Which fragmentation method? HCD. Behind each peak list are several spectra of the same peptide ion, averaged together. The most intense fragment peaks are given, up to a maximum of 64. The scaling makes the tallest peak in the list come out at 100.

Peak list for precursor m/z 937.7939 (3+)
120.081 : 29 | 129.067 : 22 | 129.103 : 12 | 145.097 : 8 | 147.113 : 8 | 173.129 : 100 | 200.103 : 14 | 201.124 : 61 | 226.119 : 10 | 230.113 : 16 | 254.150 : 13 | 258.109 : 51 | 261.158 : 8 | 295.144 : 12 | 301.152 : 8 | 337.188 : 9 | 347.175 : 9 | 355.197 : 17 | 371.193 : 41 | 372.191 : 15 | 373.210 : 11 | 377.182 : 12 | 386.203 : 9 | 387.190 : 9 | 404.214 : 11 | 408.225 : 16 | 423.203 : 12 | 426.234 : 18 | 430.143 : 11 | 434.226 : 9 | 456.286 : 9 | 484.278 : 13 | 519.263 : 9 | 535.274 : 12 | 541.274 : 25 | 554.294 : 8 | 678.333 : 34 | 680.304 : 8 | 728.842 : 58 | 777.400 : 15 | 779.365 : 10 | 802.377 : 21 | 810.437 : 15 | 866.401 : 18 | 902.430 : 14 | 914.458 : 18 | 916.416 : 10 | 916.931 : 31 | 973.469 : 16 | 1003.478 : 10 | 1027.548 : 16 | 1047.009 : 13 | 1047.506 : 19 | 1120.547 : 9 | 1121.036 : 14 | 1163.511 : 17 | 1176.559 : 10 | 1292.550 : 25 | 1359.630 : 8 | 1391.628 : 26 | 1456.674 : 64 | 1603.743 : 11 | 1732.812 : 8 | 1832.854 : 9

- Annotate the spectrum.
  immonium F (120.081); int. GA (129.067); y1-18 (129.103); y1 (147.113); a2 (173.129); int. AQ (200.103); b2 (201.124); int. TGA (230.113); b3-18 (254.150); int. QE (258.109); int. FI (261.158); int. FF (295.144); int. TAQ (301.152); int. AQF (347.175); b4-18 (355.197); int. ATAQ (372.191); b4 (373.210); int. TGAF (377.182); y3-18 (386.203); y3-17 (387.190); y3 (404.214); int. FFI (408.225); int. QFF (423.203); b5-18 (426.234); int. PGC(cam)D (430.143); y4 (541.274); b6-18 (554.294); y5 (678.333); y12^2 (728.842); y6 (777.400); y13^2 (802.377); y15^2 (866.401); y7 (914.458); y16^2 (916.931); y17^2 (973.469); y8 (1027.548); y18^2 (1047.009); y18^2+i (1047.506); y19^2 (1120.547); y19^2+i (1121.036); y11 (1359.630); y12 (1456.674); y13 (1603.743); y16 (1832.854)

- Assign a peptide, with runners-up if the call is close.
  TVATAQFFITGAFPGC(cam)DIHVHHQEK (99%)

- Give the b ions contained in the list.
  b2 and b4.